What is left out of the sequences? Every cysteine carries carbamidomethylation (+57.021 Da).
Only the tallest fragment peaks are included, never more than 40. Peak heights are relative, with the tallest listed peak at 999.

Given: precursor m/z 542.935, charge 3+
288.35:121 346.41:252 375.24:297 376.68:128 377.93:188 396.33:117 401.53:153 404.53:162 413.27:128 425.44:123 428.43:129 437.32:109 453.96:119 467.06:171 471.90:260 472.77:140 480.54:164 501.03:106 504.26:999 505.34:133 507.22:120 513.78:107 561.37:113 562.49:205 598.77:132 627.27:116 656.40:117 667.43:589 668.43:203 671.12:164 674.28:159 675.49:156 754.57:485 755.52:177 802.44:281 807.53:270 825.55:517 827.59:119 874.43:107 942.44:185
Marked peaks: y2+ = 288.35, y3+ = 375.24, y6++ = 377.93, y7++ = 413.27, b7-H2O++ = 428.43, b7++ = 437.32, b8-H2O++ = 471.90, y4+ = 504.26, y4+ 13C = 505.34, b4+ = 561.37, b9++ = 562.49, b10++ = 627.27, b5-H2O+ = 656.40, y5+ = 667.43, y5+ 13C = 668.43, b5+ = 674.28, y6+ = 754.57, y6+ 13C = 755.52, b6+ = 802.44, y7+ = 825.55
Best candidate: EHFFLQASYESIR
Confidence: very high
Also possible: nothing close
PTMs: none; Theoretical neutral mass: 1625.7838 Da; Intensity explained: 64%; Order taken from the database: E1-F4, I12-R13

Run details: Species: Sus scrofa domesticus. SDS protein extraction, SDS-PAGE (4-20%) cut into 20 bands, in-gel digestion, C18 zip-tip cleanup; nanoLC (PepMap C18 50 cm, 90 min gradient) on LTQ Orbitrap Velos, positive DDA top-20 CID. Conditions of this sample: strain: Pietrain; material: epididymal spermatozoa; health: mature fertile; fraction: gel band 15; extract: SDS extraction, SDS-PAGE in-gel tryptic digest. The digesting enzyme was trypsin. Acquisition: CID on LTQ Orbitrap Velos. The fragment scans are low resolution (about ±0.5 m/z).